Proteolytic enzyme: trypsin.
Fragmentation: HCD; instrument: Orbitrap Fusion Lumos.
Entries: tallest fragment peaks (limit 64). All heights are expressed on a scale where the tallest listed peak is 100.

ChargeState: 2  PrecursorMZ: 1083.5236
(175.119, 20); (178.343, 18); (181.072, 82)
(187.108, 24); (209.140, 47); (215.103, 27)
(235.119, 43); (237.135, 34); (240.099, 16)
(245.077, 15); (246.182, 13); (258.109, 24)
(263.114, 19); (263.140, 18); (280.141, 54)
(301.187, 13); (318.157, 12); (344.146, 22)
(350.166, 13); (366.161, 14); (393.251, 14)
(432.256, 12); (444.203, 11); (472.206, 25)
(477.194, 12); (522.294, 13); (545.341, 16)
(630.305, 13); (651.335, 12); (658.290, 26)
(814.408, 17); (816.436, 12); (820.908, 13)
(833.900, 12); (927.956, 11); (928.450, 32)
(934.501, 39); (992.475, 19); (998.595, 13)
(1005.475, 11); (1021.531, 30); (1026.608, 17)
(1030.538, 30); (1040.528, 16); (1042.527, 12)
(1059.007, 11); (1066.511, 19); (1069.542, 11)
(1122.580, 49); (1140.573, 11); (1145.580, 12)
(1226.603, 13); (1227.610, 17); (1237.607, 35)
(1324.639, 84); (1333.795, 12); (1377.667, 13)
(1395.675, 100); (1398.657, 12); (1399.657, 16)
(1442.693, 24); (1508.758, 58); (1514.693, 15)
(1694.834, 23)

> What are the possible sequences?
* DVEQWLASDTSPYELSAVR: 99%

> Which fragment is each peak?
175.119,y1 +R
432.256,y4 +SAV
545.341,y5 +L
934.501,y8 +PYE
1021.531,y9 +S
1122.580,y10 +T
1237.607,y11 +D
1324.639,y12 +S
1395.675,y13 +A
1508.758,y14 +L
1694.834,y15 +W
215.103,b2 +DV
344.146,b3 +E
472.206,b4 +Q
658.290,b5 +W
1377.667,y13-H2O
187.108,a2
240.099,int EQ-H2O
258.109,int EQ